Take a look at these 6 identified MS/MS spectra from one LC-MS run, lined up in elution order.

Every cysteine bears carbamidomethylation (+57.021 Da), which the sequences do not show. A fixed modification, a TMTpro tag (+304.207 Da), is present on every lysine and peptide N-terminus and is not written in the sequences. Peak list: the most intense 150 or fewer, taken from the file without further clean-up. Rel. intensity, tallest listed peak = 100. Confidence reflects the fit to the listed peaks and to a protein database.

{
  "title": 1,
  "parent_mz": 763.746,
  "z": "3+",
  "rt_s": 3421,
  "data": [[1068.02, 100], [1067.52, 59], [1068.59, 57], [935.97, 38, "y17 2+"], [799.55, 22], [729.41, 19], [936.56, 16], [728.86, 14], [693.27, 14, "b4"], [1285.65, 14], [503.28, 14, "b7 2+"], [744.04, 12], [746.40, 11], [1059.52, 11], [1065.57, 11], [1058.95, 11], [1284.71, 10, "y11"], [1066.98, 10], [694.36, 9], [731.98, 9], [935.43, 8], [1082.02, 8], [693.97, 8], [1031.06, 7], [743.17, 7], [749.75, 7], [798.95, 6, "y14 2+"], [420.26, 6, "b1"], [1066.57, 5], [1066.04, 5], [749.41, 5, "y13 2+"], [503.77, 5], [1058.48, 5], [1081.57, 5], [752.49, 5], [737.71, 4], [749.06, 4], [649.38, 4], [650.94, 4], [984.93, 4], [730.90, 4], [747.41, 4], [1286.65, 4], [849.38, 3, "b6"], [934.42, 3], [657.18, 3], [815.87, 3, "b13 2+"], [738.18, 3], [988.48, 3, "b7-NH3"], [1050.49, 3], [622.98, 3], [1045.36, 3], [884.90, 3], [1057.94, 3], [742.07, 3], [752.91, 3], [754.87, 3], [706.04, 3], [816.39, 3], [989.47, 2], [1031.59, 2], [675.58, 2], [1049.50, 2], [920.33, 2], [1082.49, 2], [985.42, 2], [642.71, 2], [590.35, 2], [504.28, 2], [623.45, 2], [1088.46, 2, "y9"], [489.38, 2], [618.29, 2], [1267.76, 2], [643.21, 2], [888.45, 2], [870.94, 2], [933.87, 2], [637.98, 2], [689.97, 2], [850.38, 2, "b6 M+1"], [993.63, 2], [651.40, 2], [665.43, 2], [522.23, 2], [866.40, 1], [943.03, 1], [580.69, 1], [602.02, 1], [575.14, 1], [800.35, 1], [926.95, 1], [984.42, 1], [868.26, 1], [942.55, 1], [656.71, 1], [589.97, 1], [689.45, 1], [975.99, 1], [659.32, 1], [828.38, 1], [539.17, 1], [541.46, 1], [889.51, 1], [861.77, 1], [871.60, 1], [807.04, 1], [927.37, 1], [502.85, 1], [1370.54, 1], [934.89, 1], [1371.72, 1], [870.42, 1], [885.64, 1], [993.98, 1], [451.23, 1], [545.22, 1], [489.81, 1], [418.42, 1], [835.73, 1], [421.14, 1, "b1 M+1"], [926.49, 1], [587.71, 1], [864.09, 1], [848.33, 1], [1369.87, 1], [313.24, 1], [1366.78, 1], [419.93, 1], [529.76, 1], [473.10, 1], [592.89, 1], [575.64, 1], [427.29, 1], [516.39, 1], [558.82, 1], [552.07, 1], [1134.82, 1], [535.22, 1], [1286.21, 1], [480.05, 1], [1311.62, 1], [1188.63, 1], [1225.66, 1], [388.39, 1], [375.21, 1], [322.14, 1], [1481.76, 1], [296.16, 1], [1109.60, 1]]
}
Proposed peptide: DGSEVGRPVSLQTHVTFR
Posterior probability: 90%
Protein: Forsythia cell detaching factor protein (KY5_6874c, A0A291QJY9)
Taxon: Streptomyces formicae
Stretches of unproven order: G2-E4, P8-V9, S10-T13, H14-R18

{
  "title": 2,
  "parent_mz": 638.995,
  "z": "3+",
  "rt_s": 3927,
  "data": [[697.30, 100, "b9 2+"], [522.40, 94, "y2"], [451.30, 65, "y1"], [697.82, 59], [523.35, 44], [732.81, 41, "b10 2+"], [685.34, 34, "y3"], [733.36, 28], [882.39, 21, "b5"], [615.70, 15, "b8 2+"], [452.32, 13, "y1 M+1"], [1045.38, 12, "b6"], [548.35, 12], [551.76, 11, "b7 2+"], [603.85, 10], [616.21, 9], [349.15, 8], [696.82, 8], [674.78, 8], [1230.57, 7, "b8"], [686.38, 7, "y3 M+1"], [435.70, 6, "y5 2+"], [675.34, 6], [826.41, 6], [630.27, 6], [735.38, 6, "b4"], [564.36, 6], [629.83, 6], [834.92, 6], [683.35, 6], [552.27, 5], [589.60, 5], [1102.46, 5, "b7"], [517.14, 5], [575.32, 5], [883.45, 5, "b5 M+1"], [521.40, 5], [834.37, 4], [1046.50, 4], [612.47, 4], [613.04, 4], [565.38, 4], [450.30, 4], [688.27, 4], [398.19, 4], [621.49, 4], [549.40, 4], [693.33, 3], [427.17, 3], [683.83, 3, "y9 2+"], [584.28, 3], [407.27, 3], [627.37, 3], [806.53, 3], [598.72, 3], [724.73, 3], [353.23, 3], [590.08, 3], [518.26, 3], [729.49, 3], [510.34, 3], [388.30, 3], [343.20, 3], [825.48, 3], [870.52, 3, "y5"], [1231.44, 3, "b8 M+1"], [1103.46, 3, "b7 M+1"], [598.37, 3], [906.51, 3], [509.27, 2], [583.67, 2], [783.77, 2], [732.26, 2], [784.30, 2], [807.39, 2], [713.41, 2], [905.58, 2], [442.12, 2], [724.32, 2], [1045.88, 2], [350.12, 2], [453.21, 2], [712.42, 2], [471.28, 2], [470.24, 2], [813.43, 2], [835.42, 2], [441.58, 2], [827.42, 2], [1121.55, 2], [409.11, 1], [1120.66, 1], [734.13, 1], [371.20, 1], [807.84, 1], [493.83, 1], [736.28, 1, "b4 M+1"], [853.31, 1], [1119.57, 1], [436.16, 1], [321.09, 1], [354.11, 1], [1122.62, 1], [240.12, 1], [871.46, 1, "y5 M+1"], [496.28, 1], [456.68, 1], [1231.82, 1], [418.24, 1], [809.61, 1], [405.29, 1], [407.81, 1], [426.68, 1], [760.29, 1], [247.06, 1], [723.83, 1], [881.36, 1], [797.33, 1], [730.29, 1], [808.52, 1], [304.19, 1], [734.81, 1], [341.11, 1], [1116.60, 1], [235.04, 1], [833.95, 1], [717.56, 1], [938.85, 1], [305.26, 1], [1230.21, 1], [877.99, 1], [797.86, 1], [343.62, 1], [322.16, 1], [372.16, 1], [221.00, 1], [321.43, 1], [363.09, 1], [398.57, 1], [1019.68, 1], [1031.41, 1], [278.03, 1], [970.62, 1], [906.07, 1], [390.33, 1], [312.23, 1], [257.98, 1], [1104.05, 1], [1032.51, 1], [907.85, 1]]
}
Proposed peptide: DEADFYGQYAK
Posterior probability: 99%
Protein: Radical SAM protein (KY5_7297, A0A291QLJ1)
Taxon: Streptomyces formicae
Stretches of unproven order: D1-E2, A3-D4

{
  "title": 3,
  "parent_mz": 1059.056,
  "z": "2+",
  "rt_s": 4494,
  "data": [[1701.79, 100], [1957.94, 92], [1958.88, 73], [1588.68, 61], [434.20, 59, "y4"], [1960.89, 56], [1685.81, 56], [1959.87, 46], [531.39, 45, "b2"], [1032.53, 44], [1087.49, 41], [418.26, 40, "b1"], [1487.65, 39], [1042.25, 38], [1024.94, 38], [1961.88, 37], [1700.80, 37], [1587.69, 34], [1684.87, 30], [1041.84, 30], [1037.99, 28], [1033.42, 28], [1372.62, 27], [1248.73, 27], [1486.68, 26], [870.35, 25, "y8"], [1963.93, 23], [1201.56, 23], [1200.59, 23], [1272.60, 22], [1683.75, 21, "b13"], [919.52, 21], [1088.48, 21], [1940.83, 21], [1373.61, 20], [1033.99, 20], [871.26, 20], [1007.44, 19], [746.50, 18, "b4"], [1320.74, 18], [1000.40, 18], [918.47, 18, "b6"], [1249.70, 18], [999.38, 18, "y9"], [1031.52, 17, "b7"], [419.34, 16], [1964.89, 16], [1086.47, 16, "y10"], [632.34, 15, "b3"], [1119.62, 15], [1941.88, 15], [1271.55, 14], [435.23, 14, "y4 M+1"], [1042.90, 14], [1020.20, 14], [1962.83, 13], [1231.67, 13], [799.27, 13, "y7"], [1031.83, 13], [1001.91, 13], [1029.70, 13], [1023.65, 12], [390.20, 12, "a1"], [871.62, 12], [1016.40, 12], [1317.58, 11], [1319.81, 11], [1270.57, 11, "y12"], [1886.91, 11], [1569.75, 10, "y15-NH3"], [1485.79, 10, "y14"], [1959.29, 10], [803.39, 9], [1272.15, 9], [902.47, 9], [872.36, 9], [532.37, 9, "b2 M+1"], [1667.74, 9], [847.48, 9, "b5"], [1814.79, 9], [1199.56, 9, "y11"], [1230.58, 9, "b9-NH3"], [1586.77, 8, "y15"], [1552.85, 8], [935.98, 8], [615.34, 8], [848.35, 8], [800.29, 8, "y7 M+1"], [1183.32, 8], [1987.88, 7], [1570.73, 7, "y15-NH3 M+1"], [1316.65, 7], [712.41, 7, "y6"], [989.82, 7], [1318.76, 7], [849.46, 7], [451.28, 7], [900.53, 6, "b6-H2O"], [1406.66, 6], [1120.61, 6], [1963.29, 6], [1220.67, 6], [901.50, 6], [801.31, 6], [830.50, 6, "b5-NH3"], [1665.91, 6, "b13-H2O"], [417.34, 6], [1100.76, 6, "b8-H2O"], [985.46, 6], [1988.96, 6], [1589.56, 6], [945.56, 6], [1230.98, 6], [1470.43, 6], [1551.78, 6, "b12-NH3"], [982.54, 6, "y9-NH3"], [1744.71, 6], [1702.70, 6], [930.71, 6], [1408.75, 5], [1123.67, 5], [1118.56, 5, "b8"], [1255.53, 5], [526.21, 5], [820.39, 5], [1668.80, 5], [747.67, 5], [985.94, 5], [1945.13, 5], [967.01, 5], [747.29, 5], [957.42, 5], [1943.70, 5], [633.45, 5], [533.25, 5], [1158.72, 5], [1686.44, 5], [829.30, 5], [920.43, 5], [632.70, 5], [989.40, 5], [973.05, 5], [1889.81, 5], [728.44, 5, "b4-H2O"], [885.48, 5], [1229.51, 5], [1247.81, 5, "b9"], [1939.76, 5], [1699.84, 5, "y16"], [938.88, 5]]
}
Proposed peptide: LLTNTALSEASYDSATR
Posterior probability: 99%
Protein: L-lysine N6-monooxygenase MbtG (KY5_2922, A0A291Q817)
Taxon: Streptomyces formicae
Stretches of unproven order: Y12-D13, S14-R17

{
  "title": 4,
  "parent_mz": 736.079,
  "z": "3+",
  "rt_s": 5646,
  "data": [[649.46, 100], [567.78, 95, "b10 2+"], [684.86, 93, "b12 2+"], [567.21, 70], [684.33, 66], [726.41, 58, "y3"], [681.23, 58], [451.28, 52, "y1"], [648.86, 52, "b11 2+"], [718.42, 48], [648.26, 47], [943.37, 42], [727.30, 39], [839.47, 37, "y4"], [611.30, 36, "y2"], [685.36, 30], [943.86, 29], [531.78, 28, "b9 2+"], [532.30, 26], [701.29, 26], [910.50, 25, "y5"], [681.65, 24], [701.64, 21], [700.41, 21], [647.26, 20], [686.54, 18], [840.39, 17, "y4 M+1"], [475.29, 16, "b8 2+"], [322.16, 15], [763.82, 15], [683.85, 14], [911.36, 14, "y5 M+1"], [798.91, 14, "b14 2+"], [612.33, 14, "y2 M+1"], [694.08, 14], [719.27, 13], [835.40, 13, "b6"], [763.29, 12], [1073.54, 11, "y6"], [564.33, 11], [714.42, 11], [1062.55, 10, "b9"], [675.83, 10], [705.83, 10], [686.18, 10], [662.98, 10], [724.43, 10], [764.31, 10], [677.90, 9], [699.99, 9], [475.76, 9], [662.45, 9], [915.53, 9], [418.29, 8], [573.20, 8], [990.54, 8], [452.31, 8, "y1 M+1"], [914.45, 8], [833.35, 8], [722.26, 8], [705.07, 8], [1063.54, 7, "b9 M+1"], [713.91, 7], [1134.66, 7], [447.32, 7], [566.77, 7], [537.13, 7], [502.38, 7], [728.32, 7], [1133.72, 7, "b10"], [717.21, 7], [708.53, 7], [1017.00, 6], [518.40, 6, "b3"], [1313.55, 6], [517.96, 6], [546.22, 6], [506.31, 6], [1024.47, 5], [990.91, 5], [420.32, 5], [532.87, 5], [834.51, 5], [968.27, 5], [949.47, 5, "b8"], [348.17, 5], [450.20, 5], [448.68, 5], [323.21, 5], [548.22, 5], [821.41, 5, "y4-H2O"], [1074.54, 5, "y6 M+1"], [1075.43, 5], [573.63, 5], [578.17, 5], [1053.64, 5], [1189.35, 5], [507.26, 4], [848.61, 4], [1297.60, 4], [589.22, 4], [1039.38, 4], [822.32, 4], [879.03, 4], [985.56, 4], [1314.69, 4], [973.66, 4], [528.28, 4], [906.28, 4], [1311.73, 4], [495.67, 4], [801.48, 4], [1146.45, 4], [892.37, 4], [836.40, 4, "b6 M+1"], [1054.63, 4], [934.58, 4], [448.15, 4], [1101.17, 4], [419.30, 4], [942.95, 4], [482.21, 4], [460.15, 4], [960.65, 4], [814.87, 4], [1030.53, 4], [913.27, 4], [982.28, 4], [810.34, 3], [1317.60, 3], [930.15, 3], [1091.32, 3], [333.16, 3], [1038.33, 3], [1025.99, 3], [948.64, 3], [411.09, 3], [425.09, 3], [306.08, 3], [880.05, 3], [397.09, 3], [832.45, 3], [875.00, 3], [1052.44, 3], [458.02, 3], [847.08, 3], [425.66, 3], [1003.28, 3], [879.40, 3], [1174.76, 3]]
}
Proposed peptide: GGVFVAGGLAYALDCK
Posterior probability: 99%
Stretches of unproven order: G1-V3, F4-A6

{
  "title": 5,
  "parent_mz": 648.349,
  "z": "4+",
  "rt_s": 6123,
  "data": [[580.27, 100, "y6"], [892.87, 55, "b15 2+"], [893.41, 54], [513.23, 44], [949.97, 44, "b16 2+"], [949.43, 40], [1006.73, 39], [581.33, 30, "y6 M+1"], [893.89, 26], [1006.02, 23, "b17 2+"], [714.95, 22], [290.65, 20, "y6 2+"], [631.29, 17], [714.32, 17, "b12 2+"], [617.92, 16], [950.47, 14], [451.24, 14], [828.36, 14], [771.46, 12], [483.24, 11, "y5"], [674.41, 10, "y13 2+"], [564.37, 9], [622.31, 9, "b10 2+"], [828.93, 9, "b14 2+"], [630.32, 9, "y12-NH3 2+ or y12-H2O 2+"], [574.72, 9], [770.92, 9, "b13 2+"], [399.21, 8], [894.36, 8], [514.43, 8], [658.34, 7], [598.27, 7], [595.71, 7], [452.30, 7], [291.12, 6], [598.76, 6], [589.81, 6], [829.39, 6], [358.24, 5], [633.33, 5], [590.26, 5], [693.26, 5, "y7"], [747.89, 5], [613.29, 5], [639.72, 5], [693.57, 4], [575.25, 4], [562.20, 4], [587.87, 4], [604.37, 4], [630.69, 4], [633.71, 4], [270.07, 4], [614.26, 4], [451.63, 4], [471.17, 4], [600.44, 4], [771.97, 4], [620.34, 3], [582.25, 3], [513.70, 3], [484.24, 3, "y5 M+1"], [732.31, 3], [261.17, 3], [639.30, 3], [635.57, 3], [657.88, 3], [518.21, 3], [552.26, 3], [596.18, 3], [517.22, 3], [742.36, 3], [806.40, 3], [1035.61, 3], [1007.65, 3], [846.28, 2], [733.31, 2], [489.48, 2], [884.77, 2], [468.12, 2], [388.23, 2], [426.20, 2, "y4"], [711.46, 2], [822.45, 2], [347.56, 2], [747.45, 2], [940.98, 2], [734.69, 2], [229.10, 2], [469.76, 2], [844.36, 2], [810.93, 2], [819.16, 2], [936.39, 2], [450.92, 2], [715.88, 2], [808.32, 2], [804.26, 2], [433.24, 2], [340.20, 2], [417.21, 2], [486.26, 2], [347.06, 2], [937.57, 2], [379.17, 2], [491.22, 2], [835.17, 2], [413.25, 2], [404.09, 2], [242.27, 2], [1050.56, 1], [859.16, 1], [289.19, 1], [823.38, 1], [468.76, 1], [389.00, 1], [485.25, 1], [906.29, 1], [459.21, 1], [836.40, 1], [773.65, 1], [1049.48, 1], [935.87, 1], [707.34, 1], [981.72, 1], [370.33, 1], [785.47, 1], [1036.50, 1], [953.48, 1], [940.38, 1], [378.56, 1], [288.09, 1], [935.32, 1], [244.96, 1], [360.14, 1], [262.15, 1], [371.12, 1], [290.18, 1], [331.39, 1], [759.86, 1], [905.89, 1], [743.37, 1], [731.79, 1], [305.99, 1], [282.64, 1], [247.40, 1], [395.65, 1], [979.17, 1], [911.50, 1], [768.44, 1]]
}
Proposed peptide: ASAEMAAHGLALLDELLPGGGHR
Posterior probability: 99%
Protein: Methylthioribose-1-phosphate isomerase (mtnA, A0A291Q9K0)
Taxon: Streptomyces formicae
Stretches of unproven order: A1-L10, A11-L12, G20-R23

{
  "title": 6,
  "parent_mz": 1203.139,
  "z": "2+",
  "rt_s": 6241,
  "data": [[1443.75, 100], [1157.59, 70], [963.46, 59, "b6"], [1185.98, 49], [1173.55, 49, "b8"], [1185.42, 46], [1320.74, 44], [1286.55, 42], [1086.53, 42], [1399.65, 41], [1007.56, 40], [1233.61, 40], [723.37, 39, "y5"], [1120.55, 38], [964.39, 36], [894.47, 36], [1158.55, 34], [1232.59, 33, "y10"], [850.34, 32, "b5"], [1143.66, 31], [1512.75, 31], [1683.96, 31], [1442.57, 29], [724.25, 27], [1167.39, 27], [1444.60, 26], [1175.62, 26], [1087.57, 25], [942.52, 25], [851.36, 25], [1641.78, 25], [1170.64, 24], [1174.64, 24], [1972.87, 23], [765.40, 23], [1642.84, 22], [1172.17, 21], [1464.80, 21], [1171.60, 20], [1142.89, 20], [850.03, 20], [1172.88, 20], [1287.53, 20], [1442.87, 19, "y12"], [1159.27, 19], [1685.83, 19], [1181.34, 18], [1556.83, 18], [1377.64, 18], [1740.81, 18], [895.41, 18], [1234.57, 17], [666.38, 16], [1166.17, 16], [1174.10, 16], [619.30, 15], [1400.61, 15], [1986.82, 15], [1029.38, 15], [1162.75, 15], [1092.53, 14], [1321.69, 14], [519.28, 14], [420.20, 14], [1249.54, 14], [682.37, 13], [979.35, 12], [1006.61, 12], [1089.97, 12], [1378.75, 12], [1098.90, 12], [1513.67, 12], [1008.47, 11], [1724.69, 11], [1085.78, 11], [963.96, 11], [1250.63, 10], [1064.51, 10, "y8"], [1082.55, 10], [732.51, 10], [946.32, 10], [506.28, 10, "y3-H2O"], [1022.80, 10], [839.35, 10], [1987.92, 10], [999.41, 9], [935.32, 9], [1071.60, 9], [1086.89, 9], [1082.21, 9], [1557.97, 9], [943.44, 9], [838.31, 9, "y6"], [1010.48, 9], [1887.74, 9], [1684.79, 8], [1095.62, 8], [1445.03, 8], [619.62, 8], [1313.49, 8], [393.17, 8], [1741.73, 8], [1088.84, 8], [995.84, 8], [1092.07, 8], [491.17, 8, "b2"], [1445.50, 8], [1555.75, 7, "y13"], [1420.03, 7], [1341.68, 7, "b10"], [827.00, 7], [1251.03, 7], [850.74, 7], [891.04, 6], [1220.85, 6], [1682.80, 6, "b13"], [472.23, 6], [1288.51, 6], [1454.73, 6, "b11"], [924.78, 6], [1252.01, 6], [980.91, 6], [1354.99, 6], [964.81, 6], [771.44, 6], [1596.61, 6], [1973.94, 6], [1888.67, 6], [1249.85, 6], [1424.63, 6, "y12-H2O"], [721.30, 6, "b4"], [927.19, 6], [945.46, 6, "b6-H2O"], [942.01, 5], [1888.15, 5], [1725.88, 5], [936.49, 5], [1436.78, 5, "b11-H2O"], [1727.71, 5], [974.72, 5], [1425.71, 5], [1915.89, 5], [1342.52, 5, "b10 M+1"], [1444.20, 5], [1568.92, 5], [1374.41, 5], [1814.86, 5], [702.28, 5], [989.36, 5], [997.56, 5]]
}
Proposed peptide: EGTEELPLPALLDAQWYR
Posterior probability: 90%
Protein: Malto-oligosyltrehalose synthase (KY5_6309c, A0A291QIH6)
Taxon: Streptomyces formicae
Stretches of unproven order: E1-G2, T3-E4, P7-L8, P9-A10, A14-R18

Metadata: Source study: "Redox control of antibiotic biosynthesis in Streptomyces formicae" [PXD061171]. Source organism: Streptomyces formicae. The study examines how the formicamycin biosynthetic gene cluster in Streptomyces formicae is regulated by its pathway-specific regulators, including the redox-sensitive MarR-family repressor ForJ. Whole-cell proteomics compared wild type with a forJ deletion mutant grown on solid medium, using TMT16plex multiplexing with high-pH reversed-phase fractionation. Recorded for this sample: material: whole-cell biomass; medium: SFM agar; time: 5 days growth. The proteins had been digested by trypsin. Recorded with CID fragmentation (instrument: Orbitrap Eclipse). Low-resolution MS/MS; allow 0.5 m/z on fragment masses.